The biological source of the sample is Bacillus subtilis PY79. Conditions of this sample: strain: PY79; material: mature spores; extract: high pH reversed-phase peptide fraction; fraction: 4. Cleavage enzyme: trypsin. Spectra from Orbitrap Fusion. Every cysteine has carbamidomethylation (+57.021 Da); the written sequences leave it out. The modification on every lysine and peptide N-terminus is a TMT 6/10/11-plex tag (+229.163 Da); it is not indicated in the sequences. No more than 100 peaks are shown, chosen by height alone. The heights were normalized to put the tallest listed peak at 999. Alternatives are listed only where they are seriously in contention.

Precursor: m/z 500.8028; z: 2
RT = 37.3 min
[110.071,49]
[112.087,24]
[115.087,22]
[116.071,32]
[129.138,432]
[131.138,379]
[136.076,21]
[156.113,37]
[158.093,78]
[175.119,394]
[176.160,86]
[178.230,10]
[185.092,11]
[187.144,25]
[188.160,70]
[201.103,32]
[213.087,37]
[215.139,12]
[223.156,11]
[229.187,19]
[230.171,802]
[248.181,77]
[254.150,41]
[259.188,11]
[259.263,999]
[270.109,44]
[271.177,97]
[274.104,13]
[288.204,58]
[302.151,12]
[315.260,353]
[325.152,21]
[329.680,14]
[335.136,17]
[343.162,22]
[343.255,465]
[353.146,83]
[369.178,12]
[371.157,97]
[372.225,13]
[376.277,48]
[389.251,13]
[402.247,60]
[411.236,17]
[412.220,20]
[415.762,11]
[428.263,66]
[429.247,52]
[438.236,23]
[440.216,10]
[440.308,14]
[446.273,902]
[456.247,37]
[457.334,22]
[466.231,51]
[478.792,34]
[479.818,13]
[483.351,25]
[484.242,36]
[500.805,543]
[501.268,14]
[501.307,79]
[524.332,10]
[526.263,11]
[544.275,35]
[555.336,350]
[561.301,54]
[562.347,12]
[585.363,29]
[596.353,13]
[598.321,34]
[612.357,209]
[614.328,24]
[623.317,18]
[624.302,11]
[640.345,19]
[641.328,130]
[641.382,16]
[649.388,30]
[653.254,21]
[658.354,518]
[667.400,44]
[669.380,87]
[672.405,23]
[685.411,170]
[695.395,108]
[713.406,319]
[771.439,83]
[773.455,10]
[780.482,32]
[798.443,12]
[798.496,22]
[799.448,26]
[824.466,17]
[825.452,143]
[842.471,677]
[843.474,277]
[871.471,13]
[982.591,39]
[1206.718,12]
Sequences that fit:
1. LPN(deam)GTIR (confidence 98%)
PTMs: deamidation on N3 | Precursor mass error: -0.5 ppm | Share of listed intensity explained: 65% | Bonds covered: 6 of 6 | Measured neutral mass: 999.591 Da | Residues whose order the peaks leave open: none
Fragment matches: y1 = 175.12, y2 = 288.20, y3 = 389.25, y4 = 446.27, y5 = 561.30, y6 = 658.35, y6 2+ = 329.68, b1 = 343.26, b2 = 440.31, b3 = 555.34, b4 = 612.36, b5 = 713.41, y1-NH3 = 158.09, y2-NH3 = 271.18, y3-NH3 = 372.23, y4-H2O = 428.26, y4-NH3 = 429.25, y5-NH3 = 544.28, y6-H2O = 640.35, y6-NH3 = 641.33, b5-H2O = 695.40, a1 = 315.26, a5 = 685.41, prec 2+ = 500.81, int PN(deam)-CO = 185.09, int TI-CO = 187.14, int PN(deam) = 213.09, int TI = 215.14, int PN(deam)G = 270.11, int N(deam)GT = 274.10, int PN(deam)GT = 371.16, int PN(deam)GTI = 484.24, imm(R-NH3) = 112.09, tag ion = 230.17, reporter ion = 129.14, reporter ion = 131.14, prec 2+ isotope = 501.31